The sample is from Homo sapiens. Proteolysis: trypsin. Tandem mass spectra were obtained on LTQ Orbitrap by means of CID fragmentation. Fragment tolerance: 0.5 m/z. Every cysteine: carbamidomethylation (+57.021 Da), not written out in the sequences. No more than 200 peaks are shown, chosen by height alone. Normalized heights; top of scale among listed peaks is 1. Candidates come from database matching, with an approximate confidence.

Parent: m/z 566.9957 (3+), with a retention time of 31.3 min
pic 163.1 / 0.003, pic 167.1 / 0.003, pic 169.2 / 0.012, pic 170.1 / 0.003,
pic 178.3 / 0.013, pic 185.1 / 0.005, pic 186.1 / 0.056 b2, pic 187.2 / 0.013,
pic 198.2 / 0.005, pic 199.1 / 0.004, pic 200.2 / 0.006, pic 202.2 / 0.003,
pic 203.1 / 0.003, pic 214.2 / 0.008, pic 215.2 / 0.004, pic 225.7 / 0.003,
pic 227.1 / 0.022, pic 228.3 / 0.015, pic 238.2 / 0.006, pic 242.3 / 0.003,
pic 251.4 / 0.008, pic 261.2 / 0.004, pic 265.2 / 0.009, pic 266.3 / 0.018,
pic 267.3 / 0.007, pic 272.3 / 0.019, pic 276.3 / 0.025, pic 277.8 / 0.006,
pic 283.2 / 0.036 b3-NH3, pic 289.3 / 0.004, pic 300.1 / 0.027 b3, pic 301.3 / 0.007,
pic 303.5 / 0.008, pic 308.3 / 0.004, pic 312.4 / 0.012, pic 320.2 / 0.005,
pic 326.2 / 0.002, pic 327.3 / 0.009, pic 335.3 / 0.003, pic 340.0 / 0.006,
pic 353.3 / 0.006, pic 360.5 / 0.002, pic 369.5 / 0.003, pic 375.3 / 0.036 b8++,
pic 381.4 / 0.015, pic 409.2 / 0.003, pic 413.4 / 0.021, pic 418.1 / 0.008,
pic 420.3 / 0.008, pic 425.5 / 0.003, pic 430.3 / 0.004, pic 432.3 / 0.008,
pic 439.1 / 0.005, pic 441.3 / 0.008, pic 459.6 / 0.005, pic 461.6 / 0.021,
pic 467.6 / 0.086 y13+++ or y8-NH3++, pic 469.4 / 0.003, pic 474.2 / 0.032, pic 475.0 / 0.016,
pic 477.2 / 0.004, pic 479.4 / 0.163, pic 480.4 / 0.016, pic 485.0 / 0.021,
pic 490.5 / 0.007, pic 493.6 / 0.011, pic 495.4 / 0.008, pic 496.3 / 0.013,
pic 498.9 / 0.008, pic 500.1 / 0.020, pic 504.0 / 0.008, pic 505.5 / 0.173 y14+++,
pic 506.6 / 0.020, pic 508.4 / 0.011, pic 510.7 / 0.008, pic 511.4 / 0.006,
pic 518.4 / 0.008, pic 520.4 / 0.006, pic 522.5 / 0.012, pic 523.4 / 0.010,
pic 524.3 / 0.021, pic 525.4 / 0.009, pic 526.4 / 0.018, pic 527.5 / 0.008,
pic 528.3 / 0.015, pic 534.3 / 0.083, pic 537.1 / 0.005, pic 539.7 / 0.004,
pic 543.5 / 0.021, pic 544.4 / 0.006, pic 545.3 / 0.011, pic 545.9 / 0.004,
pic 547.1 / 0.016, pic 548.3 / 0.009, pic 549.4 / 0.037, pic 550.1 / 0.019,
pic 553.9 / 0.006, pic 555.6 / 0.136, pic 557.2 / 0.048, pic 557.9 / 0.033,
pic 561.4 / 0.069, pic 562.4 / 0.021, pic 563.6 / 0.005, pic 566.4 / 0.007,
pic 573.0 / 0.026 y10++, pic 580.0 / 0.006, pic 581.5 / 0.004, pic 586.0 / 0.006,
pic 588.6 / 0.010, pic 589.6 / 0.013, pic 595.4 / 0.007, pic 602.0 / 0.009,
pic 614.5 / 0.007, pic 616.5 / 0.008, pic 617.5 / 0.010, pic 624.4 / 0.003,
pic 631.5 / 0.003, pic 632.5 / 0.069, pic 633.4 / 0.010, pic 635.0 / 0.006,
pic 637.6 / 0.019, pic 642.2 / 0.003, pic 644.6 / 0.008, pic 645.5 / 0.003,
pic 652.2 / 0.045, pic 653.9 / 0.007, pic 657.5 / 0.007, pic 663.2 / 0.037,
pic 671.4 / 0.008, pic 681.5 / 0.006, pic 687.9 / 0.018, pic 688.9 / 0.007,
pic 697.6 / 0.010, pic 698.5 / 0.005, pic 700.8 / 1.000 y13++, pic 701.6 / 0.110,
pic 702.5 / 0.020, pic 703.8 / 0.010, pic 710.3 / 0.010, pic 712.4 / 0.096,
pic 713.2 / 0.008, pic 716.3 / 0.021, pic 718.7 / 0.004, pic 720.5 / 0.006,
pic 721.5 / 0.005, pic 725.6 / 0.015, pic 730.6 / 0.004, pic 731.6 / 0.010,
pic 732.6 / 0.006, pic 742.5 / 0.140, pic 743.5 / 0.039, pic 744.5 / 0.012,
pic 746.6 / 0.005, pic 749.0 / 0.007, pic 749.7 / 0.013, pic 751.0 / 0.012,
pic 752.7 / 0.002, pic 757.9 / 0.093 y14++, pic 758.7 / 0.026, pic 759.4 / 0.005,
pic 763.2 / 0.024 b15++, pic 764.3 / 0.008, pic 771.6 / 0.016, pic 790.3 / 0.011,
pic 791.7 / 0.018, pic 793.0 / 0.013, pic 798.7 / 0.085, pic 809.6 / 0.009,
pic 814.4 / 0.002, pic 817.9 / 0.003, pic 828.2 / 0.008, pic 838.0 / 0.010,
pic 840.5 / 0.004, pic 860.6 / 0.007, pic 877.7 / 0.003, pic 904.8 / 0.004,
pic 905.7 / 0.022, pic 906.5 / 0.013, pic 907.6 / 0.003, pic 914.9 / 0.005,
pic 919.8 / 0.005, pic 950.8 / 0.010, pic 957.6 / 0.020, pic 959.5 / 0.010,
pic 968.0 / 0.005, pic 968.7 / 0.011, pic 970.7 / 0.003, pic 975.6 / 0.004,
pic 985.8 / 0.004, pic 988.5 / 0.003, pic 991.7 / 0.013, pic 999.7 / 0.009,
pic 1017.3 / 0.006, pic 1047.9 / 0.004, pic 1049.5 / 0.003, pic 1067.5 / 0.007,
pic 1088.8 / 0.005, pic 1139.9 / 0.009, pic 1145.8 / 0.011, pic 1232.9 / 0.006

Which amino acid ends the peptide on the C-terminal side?
Residue: arginine (R).

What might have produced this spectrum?
NANPASPPLSLLVLHR - 99%

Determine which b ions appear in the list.
b2, b3, b8 and b15.

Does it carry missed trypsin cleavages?
The peptide contains none.

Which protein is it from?
Aminoacyl tRNA synthase complex-interacting multifunctional protein 2 (AIMP2, Q13155), residues 125 to 140.

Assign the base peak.
The peak at m/z 700.8 comes from y13++, that is, the last 13 residues (PASPPLSLLVLHR), charge 2+.